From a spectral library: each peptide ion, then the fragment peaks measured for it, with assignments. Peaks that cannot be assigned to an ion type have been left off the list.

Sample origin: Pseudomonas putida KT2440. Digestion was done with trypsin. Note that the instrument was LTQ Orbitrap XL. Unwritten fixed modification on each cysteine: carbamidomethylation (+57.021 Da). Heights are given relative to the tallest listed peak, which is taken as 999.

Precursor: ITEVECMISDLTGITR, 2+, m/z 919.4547
862.459   999 (y8); 1395.655   690 (y12); 1266.612   652 (y11); 975.546   566 (y9); 326.171   504 (b3-H2O); 1106.591   382 (y10); 197.128   289 (b2-H2O); 344.181   269 (b3); 660.399   222 (y6); 446.273   206 (y4);
276.166   198 (y2); 1494.730   149 (y13); 547.319   148 (y5); 775.428   148 (y7); 215.138   130 (b2); 187.144   76 (a2); 443.249   73 (b4); 231.097   42 (internal-TE); 459.207   36 (internal-TEVE); 330.164   35 (internal-TEV)
Posterior probability: 99%